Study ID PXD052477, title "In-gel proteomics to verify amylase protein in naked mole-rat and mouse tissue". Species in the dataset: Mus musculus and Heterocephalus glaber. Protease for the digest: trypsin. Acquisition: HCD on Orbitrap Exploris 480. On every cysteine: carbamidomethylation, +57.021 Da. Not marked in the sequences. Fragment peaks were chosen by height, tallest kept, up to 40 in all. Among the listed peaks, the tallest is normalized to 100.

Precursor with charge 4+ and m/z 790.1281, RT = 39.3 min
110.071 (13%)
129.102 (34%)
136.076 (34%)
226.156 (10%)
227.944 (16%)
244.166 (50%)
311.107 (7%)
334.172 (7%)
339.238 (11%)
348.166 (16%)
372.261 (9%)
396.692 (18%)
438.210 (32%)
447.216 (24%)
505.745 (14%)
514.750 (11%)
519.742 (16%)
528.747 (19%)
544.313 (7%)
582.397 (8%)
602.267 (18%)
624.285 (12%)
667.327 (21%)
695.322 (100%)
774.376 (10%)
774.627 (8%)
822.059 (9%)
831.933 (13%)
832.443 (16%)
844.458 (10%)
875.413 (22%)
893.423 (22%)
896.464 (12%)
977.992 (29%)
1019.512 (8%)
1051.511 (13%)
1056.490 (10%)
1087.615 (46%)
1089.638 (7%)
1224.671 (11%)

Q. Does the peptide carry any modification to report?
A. Yes, the peptide carries oxidation on M11.

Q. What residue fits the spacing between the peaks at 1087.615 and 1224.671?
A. Observed 137.056, residue mass 137.059, matched to histidine (H).

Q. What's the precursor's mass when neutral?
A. The calculation (m/z − 1.00728) × 4 returns 3156.483 Da.

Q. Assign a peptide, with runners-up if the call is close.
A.
  SHRDAGAPTYM(ox)YEFQYHPSFSSPLKPK	0.99

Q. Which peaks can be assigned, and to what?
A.
110.07: immonium H
129.10: y1-H2O
136.08: immonium Y
226.16: y2-H2O
244.17: y2
311.11: YM(ox) internal
339.24: PLK internal
348.17: b7 2+
372.26: y3
396.69: b8 2+
438.21: b9-H2O 2+
447.22: b9 2+
519.74: b10-H2O 2+
528.75: b10 2+
544.31: y10 2+
582.40: y5
602.27: b11 2+
624.29: b6
667.33: a7
695.32: b7
831.93: y14 2+
832.44: y14 2+ M+1
875.41: b9-H2O
893.42: b9
896.46: y15 2+
977.99: y16 2+
1019.51: y17-CH4SO 2+
1051.51: y17 2+
1056.49: b10
1087.62: y10
1224.67: y11